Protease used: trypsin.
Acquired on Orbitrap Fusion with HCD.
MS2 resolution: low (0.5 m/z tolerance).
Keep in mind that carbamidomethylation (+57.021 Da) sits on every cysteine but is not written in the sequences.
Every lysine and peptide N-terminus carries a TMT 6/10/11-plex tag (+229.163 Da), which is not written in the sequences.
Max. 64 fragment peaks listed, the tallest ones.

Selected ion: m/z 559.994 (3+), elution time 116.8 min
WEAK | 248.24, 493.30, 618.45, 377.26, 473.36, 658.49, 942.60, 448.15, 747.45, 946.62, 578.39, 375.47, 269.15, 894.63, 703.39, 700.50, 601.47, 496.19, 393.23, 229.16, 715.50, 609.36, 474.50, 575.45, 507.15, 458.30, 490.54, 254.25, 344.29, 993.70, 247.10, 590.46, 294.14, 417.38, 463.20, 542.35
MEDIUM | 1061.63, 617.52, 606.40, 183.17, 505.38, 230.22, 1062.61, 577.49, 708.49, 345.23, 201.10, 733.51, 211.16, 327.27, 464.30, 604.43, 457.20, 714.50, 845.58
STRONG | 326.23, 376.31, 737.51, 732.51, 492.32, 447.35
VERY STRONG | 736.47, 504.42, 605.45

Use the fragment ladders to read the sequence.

The precursor ion (m/z 559.994, charge 3+) has a neutral mass of 1676.960 Da.

y ladder (C-terminus first), start = water + proton (19.018):
y1 376.31: +357.29 = K(+229.16)
y2 447.35: +71.04 = A
y3 504.42: +57.07 = G
y4 617.52: +113.10 = L/I
y5 732.51: +114.99 = D
y6 845.58: +113.07 = L/I
y7 942.60: +97.02 = P
Taking the last y ion from MH+ leaves 735.37 = a gap, left open

b ions read from the N-terminal end; the starting point is a proton (1.007):
b1 345.23: +344.22 = D with the terminal +229.16
b2 492.32: +147.09 = F
b3 605.45: +113.13 = L/I
b4 736.47: +131.02 = M
b6 946.62: +210.15 = possibly L/I + P
b7 1061.63: +115.01 = D

The spectrum is assigned to DFIMPLDLGAK, calculated mass 1676.958 Da. These steps cannot tell L from I.

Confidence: 99%
What each peak is:
  345.23 b1
  376.31 y1
  377.26 y1 M+1
  417.38 b5^2
  447.35 y2
  448.15 y2 M+1
  464.30 a2
  492.32 b2
  493.30 b2 M+1
  504.42 y3
  505.38 y3 M+1
  577.49 a3
  605.45 b3
  606.40 b3 M+1
  617.52 y4
  618.45 y4 M+1
  708.49 a4
  714.50 y5-18
  732.51 y5
  733.51 y5 M+1
  736.47 b4
  737.51 b4 M+1
  845.58 y6
  942.60 y7
  946.62 b6
  1061.63 b7
  1062.61 b7 M+1